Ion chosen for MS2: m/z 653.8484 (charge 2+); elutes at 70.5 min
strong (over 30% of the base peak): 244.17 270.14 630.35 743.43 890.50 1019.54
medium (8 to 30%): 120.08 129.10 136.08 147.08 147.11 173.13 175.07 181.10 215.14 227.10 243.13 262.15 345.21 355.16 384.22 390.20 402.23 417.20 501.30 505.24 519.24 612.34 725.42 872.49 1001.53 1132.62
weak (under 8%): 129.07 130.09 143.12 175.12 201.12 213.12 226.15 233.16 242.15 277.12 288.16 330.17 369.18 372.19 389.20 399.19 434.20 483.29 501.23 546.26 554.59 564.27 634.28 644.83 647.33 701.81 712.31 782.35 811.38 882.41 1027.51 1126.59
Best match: SSIEFIEVGTPK
P(correct): 0.99
Other contenders: none found
PTMs: none | Elemental formula: C59H95N13O20 | Intensity explained: 77% | Bonds covered: 10 of 11 | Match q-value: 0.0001 | From protein: prolycopene isomerase (KIW84_062501, A0A9D4W8L5) | Species: Pisum sativum | Measured neutral mass: 1305.682 Da | Order not fixed by the main ion series: none
Explained peaks: 147.11 y1, 244.17 y2, 345.21 y3, 402.23 y4, 501.30 y5, 630.35 y6, 743.43 y7, 890.50 y8, 1019.54 y9, 1132.62 y10, 175.07 b2, 288.16 b3, 417.20 b4, 564.27 b5, 129.10 y1-H2O, 130.09 y1-NH3, 226.15 y2-H2O, 384.22 y4-H2O, 483.29 y5-H2O, 612.34 y6-H2O, 725.42 y7-H2O, 872.49 y8-H2O, 1001.53 y9-H2O, 270.14 b3-H2O, 399.19 b4-H2O, 546.26 b5-H2O, 147.08 a2, 389.20 a4, 173.13 internal SI-CO, 201.12 internal SI, 215.14 internal IE-CO, 243.13 internal IE, 277.12 internal EF, 330.17 internal SIE, 372.19 internal IEF-H2O, 390.20 internal IEF, 519.24 internal EFIE, 120.08 immonium F

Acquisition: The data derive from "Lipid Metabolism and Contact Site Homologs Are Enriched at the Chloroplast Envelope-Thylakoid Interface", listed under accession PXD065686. Taxon: Lathyrus oleraceus. The proteins had been digested by trypsin. Spectra from Orbitrap Eclipse.